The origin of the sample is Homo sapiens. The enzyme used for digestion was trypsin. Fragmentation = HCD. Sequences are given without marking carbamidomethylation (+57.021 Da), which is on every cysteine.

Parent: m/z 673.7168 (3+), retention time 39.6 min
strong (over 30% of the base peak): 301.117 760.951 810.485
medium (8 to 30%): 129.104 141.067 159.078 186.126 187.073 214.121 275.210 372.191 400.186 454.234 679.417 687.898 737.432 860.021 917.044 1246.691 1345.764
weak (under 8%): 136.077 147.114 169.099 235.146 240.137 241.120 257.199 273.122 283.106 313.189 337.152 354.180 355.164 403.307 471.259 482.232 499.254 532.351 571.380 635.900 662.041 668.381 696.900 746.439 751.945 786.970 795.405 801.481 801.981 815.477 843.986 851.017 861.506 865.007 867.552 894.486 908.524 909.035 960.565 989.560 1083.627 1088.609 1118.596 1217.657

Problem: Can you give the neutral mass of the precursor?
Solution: 2018.129 Da. Working: subtract the proton mass 1.00728 from the m/z, then multiply by 3.

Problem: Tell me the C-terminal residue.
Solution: Lysine, symbol K.

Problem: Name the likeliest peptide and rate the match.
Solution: GENVVYSEVRIIQEKKK (firm, 99%)

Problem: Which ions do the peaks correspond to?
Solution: 129.104 [y1-H2O] | 136.077 [Imm-Y] | 147.114 [y1] | 159.078 [a2] | 186.126 [int NV-CO] | 187.073 [b2] | 214.121 [int NV] | 257.199 [y2-H2O] | 273.122 [a3] | 275.210 [y2] | 283.106 [b3-H2O] | 301.117 [b3] | 313.189 [int NVV] | 372.191 [a4] | 400.186 [b4] | 403.307 [y3] | 471.259 [a5] | 482.232 [b5-NH3] | 499.254 [b5] | 532.351 [y4] | 571.380 [y9++] | 635.900 [y10++] | 679.417 [y11++] | 751.945 [y12-H2O++] | 760.951 [y12++] | 801.481 [y13-H2O++] | 801.981 [y13-H2O++ 13C] | 810.485 [y13++] | 851.017 [y14-H2O++] | 860.021 [y14++] | 908.524 [y15-NH3++] | 917.044 [y15++]

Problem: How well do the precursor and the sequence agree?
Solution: Theory gives m/z 673.7126; the error is then +6.2 ppm.

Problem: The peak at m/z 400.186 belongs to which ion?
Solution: The peak at m/z 400.186 belongs to b4, i.e. the first 4 residues (GENV), charge 1+.

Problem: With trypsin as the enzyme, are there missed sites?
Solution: The chain stayed uncut after R10, K15 and K16, which makes 3.

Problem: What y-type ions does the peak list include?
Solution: y1, y2, y3, y4, y9, y10, y11, y12, y13, y14 and y15.